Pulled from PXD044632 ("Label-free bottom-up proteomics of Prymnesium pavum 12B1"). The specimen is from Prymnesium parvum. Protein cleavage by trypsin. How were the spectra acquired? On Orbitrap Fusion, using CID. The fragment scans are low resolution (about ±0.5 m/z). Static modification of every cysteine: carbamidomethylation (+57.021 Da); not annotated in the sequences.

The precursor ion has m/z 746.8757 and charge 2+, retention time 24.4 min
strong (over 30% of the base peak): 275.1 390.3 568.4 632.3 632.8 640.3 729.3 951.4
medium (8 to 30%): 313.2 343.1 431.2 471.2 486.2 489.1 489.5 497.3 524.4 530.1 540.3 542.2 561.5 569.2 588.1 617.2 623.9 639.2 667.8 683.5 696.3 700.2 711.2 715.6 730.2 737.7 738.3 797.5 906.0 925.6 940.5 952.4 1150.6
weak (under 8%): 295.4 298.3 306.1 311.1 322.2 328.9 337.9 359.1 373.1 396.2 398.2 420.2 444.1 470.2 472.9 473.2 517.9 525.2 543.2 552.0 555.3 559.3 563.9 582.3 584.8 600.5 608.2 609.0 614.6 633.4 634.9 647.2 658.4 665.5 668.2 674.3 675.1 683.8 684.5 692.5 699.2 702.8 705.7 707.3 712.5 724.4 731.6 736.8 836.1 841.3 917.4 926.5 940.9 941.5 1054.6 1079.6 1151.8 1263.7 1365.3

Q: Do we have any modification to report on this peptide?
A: None.

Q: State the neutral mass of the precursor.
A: A neutral mass of 1491.737 Da follows from (m/z − 1.00728) × 2.

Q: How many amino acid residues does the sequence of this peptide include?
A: 15 residues in total.

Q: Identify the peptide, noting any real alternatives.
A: SAAPSQPSAQPQPAR
Match probability: 99%
Could also be: none in contention

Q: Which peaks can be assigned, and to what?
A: 632.3 y12^2+ | 951.4 y9 | 568.4 y5 | 542.2 b6 | 667.8 y13^2+ | 639.2 b7 | 925.6 b10 | 569.2 y5 M+1 | 343.1 y3 | 952.4 y9 M+1 | 1150.6 b12 | 540.3 y10^2+ | 696.3 y6 | 471.2 y4 | 737.7 prec-H2O^2+ | 797.5 b9 | 1263.7 y12 | 926.5 b10 M+1 | 396.2 b5-H2O | 543.2 b6 M+1 | 1079.6 y10

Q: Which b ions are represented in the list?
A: b6, b7, b9, b10 and b12.

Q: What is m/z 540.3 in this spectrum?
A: That's y10^2+ at m/z 540.3, in other words the last 10 residues (QPSAQPQPAR), charge 2+.

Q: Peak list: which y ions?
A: y3, y4, y5, y6, y9, y10, y12 and y13.

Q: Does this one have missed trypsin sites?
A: No missed cleavages.